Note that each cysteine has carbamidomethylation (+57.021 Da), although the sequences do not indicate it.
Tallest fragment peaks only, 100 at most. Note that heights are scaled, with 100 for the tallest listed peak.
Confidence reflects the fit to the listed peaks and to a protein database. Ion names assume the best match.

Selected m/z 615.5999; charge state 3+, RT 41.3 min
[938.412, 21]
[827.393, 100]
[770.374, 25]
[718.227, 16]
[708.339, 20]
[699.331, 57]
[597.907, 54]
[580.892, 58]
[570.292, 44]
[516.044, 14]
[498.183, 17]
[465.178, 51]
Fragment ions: 465.178 b3, 570.292 y4, 699.331 y5, 770.374 y6, 827.393 y7, 938.412 y8-NH3
Best candidate: WDYFYDQGAEEFFK
Probability: 90%
Mods: none; Formula: C90H109N17O26; Mass error: +2.7 ppm; Intensity explained: 62%; Bond coverage: 5 of 13; Residues the ladder does not order: W1-Y3, F4-Q7, E11-K14

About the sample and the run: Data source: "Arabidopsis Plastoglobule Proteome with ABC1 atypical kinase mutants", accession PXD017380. This one is from Arabidopsis thaliana. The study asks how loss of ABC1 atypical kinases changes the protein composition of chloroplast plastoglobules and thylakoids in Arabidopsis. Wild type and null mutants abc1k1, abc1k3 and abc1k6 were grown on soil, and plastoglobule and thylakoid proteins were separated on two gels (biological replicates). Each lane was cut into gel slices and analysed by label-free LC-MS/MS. Recorded for this sample: strain: Col-0; time: 2.5 weeks growth; medium: soil, 16 hour photoperiod. enzyme=trypsin. Data were collected on Q Exactive.